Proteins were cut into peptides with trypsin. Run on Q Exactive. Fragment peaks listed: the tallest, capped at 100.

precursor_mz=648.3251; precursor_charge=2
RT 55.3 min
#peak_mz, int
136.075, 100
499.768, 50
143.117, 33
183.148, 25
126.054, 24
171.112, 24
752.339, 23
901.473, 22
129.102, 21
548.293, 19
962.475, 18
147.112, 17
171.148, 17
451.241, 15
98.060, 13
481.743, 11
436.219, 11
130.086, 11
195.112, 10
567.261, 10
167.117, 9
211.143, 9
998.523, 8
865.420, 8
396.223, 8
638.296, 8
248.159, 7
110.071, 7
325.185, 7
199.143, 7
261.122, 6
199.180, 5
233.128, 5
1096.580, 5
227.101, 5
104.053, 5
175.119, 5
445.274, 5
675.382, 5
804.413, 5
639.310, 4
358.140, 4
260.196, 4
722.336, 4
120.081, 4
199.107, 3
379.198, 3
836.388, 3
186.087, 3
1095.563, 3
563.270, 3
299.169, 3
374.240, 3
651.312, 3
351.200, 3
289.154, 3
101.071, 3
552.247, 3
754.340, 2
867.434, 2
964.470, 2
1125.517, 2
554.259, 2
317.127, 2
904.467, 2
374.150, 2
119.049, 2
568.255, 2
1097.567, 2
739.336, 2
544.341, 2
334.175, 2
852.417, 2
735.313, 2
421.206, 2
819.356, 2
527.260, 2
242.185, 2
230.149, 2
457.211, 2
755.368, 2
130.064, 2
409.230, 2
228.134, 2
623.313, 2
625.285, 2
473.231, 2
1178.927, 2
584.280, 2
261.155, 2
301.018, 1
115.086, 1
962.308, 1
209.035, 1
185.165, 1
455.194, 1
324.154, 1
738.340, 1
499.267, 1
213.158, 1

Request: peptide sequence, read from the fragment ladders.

The precursor at m/z 648.3251, charge 2+, has a neutral mass of 1294.636 Da.

Start at 19.018 (water plus a proton) and follow the y series from the C-terminus:
y1 147.112: +128.094 = K
y2 248.159: +101.047 = T
y3 379.198: +131.039 = M
y4 436.219: +57.021 = G
y5 567.261: +131.042 = M
y6 638.296: +71.035 = A
y7 752.339: +114.043 = N
y8 865.420: +113.081 = L/I
y9 962.475: +97.055 = P
Difference between MH+ and the last y ion: 333.17 = residues not identified by this step

b series, N-terminal residue first, counted from a proton (1.007):
b2 171.112: +170.105 = a gap (could be A + V, or G + L/I, in either order)
b3 334.175: +163.063 = Y

Together the steps give (170.105 Da)YPLNAMGMTK, with each open stretch written as its mass. L is written for L/I.

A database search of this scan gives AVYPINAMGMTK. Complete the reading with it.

170.105 = AV (calculated 170.106)
The peptide's calculated mass is 1294.641 Da.

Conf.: 99%
Peak annotations:
104.053 M immonium
129.102 y1-H2O
130.086 y1-NH3
136.075 Y immonium
143.117 a2
147.112 y1
171.112 b2
183.148 internal PI-CO
186.087 internal NA
211.143 internal PI
228.134 internal IN
230.149 y2-H2O
233.128 internal YP-CO
248.159 y2
261.122 internal YP
299.169 internal INA
317.127 internal NAM
325.185 internal PIN
334.175 b3
374.150 internal NAMG
379.198 y3
396.223 internal PINA
436.219 y4
473.231 y9-NH3(2+)
481.743 y9(2+)
527.260 internal PINAM
554.259 y10-H2O(2+)
563.270 y10(2+)
567.261 y5
584.280 internal PINAMG
638.296 y6
639.310 precursor-H2O(2+)
735.313 y7-NH3
752.339 y7
865.420 y8
962.475 y9
Likely interfering peptide: VVPPPEMVANLK (2+), giving b2 199.143, y2 260.196, y3 374.240, y4 445.274, y5 544.341, y6 675.382, y8 901.473, y9 998.523